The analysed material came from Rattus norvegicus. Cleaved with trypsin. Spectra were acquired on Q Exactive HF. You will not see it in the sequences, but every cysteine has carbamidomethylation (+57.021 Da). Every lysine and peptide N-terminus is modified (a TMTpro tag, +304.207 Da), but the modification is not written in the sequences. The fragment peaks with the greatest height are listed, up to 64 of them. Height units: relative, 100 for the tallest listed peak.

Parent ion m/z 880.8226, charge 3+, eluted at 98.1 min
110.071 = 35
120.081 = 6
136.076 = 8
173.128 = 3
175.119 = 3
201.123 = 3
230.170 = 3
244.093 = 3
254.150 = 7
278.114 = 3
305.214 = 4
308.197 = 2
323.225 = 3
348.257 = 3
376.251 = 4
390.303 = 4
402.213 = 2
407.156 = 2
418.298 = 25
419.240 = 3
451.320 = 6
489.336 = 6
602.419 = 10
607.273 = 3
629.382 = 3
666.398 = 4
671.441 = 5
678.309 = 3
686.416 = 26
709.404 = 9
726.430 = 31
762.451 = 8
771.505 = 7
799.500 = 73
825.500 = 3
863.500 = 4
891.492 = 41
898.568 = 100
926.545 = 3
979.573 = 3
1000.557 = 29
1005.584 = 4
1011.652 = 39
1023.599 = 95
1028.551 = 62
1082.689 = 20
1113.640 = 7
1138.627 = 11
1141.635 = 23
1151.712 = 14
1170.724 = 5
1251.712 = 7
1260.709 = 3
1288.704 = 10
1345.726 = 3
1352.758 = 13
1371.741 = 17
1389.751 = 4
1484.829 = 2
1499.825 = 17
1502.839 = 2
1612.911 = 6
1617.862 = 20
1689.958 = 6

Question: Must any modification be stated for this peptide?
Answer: No.

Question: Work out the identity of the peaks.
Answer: 175.119 y1 +R, 419.240 y3 +PF, 629.382 y5 +PL, 726.430 y6 +P, 825.500 y7 +V, 926.545 y8 +T, 1023.599 y9 +P, 1138.627 y10 +D, 1251.712 y11 +L, 1352.758 y12 +T, 1499.825 y13 +F, 1612.911 y14 +L, 376.251 b1 +A, 489.336 b2 +L, 602.419 b3 +L, 762.451 b4 +C, 891.492 b5 +E, 1028.551 b6 +H, 1141.635 b7 +L, 1288.704 b8 +F, 1389.751 b9 +T, 1502.839 b10 +L, 1617.862 b11 +D, 402.213 y3-NH3, 709.404 y6-NH3, 1005.584 y9-H2O, 1371.741 b9-H2O, 1484.829 b10-H2O, 348.257 a1, 863.500 a5, 1000.557 a6, 1113.640 a7, 1260.709 a8, 173.128 int(TV-CO), 201.123 int(TV), 308.197 int(PPL), 110.071 Imm-H, 120.081 Imm-F, 305.214 tag ion

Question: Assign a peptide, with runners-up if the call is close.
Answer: ALLCEHLFTLDPTVPPLPFR
Confidence: 99%
Lower-ranked matches: none

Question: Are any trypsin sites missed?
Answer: No.

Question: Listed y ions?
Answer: y1, y3, y5, y6, y7, y8, y9, y10, y11, y12, y13 and y14.

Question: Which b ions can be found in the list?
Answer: b1, b2, b3, b4, b5, b6, b7, b8, b9, b10 and b11.

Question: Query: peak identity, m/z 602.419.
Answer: m/z: 602.419 | Ion: b3 | Description: the first 3 residues (ALL), charge 1+